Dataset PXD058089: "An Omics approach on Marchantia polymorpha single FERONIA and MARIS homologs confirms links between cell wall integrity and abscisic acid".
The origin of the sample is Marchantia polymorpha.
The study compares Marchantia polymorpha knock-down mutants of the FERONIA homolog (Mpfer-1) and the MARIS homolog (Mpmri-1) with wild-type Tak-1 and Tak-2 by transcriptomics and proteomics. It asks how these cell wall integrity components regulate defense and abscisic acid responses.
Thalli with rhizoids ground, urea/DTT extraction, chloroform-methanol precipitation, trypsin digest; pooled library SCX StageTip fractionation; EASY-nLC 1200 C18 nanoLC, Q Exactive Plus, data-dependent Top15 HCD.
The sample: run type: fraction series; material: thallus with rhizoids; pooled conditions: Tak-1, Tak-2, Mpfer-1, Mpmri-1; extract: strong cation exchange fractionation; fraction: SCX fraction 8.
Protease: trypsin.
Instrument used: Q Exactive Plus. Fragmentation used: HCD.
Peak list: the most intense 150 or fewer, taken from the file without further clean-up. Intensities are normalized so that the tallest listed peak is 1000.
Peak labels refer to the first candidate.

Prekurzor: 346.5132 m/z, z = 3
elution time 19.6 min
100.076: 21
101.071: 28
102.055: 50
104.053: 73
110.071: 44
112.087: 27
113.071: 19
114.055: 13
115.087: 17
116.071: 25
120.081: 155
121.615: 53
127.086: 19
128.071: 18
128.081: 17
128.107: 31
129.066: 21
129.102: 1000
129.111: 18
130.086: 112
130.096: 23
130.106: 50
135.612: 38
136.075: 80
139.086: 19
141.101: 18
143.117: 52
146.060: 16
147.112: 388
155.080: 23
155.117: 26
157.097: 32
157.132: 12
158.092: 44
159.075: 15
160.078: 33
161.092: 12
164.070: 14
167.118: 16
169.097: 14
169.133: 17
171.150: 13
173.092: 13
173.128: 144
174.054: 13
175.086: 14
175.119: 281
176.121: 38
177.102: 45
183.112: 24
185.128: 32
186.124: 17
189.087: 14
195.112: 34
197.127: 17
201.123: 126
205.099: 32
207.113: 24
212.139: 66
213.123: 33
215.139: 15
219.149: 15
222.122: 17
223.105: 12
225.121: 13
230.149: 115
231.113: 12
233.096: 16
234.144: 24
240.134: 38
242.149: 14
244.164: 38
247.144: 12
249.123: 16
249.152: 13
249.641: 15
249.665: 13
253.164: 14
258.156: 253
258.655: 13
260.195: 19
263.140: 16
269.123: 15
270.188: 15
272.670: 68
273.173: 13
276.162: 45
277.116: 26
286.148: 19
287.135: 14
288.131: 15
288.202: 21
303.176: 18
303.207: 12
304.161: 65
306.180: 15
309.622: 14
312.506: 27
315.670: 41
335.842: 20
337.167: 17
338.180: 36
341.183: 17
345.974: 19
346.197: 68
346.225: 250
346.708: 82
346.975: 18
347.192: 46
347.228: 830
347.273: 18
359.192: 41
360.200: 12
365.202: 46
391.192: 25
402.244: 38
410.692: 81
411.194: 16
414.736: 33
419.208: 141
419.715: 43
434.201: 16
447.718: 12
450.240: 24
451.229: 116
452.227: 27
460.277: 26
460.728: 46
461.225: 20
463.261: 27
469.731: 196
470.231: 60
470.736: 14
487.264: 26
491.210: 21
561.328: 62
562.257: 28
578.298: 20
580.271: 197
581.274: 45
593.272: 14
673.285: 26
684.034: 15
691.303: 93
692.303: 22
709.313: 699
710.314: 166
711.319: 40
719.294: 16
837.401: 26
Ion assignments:
m/z 175.12: y1+ +R
m/z 304.16: y2+ +E
m/z 451.23: y3+ +F
m/z 580.27: y4+ +E
m/z 709.31: y5+ +E
m/z 837.40: y6+ +K
m/z 419.21: y6++
m/z 469.73: y7++ +T
m/z 201.12: b2+ +VT
m/z 158.09: y1-NH3+
m/z 286.15: y2-H2O+
m/z 287.14: y2-NH3+
m/z 434.20: y3-NH3+
m/z 562.26: y4-H2O+
m/z 691.30: y5-H2O+
m/z 410.69: y6-NH3++
m/z 460.73: y7-H2O++
m/z 183.11: b2-H2O+
m/z 173.13: a2+
m/z 341.18: internal TKE-H2O
m/z 359.19: internal TKE
m/z 102.06: immonium E
m/z 112.09: immonium R-NH3
m/z 120.08: immonium F
m/z 176.12: y1+ isotope
m/z 411.19: y6-NH3++ isotope
m/z 470.23: y7++ isotope
m/z 470.74: y7++ 2nd isotope
m/z 581.27: y4+ isotope
m/z 692.30: y5-H2O+ isotope
m/z 710.31: y5+ isotope
m/z 711.32: y5+ 2nd isotope
Candidates:
* VTKEEFER (confidence 0.99)
PTMs: none; Molecular formula: C45H72N12O16; Calculated mass: 1036.5189 Da; Mass error: -1.1 ppm; Explained intensity: 34%; Bonds covered: 7 of 7; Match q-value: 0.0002; Observed mass: 1036.518 Da; Order not shown by the fragments: none